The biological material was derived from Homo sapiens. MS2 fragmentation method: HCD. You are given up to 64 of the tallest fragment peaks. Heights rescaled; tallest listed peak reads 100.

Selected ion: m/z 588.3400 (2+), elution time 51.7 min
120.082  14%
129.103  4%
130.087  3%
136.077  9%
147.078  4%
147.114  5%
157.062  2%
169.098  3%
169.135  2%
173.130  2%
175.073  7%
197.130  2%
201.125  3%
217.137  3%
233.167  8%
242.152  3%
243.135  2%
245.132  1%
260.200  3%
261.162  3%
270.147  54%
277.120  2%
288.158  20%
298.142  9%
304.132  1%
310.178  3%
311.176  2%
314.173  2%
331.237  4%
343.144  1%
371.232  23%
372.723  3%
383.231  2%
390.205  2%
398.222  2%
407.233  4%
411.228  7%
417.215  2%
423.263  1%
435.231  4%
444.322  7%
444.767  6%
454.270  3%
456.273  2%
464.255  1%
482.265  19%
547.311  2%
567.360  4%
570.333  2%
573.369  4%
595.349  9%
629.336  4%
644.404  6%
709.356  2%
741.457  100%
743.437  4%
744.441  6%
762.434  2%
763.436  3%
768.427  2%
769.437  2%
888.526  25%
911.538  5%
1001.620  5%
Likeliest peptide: SSLFPAELALK - firm, 99%
Precursor error: +4.8 ppm
Explained intensity: 83%
Cleavages seen: 9 of 10
Protein match: Pseudouridylate synthase TRUB1 (TRUB1, Q8WWH5)
Residues: 308-318
Neutral mass: 1174.665 Da
Residues the ladder does not order: none
Ions assigned:
120.082  14% (imm(F))
129.103  4% (y1-H2O)
130.087  3% (y1-NH3)
136.077  9% (unknown)
147.078  4% (a2)
147.114  5% (y1)
157.062  2% (b2-H2O)
169.098  3% (int PA)
169.135  2% (unknown)
173.130  2% (int SL-CO)
175.073  7% (b2)
197.130  2% (unknown)
201.125  3% (int SL)
217.137  3% (int FP-CO)
233.167  8% (int LF-CO)
242.152  3% (unknown)
243.135  2% (int EL)
245.132  1% (int FP)
260.200  3% (y2)
261.162  3% (int LF)
270.147  54% (b3-H2O)
277.120  2% (unknown)
288.158  20% (b3)
298.142  9% (int PAE)
304.132  1% (unknown)
310.178  3% (unknown)
311.176  2% (unknown)
314.173  2% (int AEL)
331.237  4% (y3)
343.144  1% (unknown)
371.232  23% (y7++)
372.723  3% (unknown)
383.231  2% (unknown)
390.205  2% (unknown)
398.222  2% (unknown)
407.233  4% (a4)
411.228  7% (int PAEL)
417.215  2% (b4-H2O)
423.263  1% (unknown)
435.231  4% (b4)
444.322  7% (y4)
444.767  6% (y8++)
454.270  3% (unknown)
456.273  2% (unknown)
464.255  1% (unknown)
482.265  19% (int PAELA)
547.311  2% (unknown)
567.360  4% (unknown)
570.333  2% (unknown)
573.369  4% (y5)
595.349  9% (int PAELAL)
629.336  4% (unknown)
644.404  6% (y6)
709.356  2% (unknown)
741.457  100% (y7)
743.437  4% (unknown)
744.441  6% (unknown)
762.434  2% (unknown)
763.436  3% (unknown)
768.427  2% (unknown)
769.437  2% (unknown)
888.526  25% (y8)
911.538  5% (unknown)
1001.620  5% (y9)